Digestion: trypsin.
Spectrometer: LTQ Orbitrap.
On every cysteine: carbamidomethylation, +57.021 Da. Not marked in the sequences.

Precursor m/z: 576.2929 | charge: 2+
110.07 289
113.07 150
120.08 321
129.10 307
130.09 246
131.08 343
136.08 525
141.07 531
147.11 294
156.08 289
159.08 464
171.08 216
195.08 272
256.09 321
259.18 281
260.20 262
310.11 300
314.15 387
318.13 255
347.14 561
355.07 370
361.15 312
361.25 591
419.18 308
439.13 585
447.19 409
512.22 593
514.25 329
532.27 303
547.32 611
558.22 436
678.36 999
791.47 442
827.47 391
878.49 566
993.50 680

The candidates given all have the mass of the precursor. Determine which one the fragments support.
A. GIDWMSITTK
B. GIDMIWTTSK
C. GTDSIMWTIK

GTDSIMWTIK, candidate C.

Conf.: confident, 99%
Fragment assignments: 129.10 is y1-H2O+; 130.09 is y1-NH3+; 131.08 is a2+; 141.07 is b2-H2O+; 147.11 is y1+; 159.08 is b2+; 256.09 is b3-H2O+; 260.20 is y2+; 361.25 is y3+; 419.18 is internal-MWT; 447.19 is internal-DSIM; 547.32 is y4+; 678.36 is y5+; 878.49 is y7+; 993.50 is y8+